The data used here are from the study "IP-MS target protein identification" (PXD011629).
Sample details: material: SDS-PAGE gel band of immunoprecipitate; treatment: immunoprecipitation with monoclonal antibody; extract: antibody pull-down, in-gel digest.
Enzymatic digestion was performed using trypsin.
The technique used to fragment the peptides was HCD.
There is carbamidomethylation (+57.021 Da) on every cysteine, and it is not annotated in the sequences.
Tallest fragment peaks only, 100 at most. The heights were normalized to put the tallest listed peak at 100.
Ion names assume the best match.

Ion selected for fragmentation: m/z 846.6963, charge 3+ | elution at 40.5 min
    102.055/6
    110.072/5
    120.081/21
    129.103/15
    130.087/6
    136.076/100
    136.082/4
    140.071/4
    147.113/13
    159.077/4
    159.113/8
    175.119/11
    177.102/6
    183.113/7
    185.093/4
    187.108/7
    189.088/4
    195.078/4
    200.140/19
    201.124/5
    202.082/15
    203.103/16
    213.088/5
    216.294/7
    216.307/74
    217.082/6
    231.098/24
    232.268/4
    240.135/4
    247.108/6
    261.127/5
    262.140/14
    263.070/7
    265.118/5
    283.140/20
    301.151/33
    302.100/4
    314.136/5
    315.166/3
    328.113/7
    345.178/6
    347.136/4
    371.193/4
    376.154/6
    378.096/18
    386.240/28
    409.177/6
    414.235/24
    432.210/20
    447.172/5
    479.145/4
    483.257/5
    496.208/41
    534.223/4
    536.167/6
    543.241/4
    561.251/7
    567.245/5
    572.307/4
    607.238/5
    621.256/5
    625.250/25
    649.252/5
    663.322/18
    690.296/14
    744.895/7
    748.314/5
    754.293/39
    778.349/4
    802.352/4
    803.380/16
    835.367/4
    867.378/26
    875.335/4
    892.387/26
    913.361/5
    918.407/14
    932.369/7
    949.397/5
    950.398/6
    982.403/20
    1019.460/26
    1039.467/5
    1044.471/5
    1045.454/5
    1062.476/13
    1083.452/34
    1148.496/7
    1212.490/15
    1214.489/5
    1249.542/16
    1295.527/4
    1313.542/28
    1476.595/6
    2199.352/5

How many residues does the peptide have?
22 residues long.

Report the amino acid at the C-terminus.
Residue: lysine (K).

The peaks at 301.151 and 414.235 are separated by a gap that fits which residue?
Here the gap is 113.084, a match for leucine or isoleucine (L/I) with its residue mass of 113.084.

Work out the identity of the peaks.
y1 +K	147.11
y2 +D	262.14
y3 +M(ox)	409.18
y4 +S	496.21
y5 +E	625.25
y6 +E	754.29
y7 +L	867.38
y8 +D	982.40
y9 +T	1083.45
y10 +E	1212.49
y11 +T	1313.54
y12 +Y	1476.60
b2 +VS	187.11
b3 +N	301.15
b4 +I	414.24
b6 +SA	572.31
b8 +DD	802.35
b9 +M(ox)	949.40
b10 +L	1062.48
y1-H2O	129.10
y1-NH3	130.09
y3-CH4SO	345.18
y4-CH4SO	432.21
y5-CH4SO	561.25
y5-H2O	607.24
y6-CH4SO	690.30
y7-CH4SO	803.38
y8-CH4SO	918.41
y9-CH4SO	1019.46
y10-CH4SO	1148.50
y11-CH4SO	1249.54
y11-H2O	1295.53
b3-H2O	283.14
b5-H2O	483.26
b9-NH3	932.37
b10-H2O	1044.47
b10-NH3	1045.45
a2	159.11
a4	386.24
int SA	159.08
int IS-H2O	183.11
int TD-CO	189.09
int IS	201.12
int SN	202.08
int TE-CO	203.10
int TE-H2O	213.09
int TD	217.08
int TE	231.10
int YT-H2O	247.11
int M(ox)L	261.13
int DM(ox)	263.07
int YT	265.12
int ADD	302.10
int SNI	315.17
int DM(ox)L	376.15
int DDM(ox)	378.10
int TETD	447.17
int ESM(ox)D	479.15
immonium E	102.06
immonium Y	136.08
b9 iso1	950.40

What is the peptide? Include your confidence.
VSNISADDM(ox)LYTETDLEESM(ox)DK
Assignment confidence: almost certain, 99%

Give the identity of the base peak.
The identity of the m/z 136.076 peak is immonium Y: the immonium ion of tyrosine.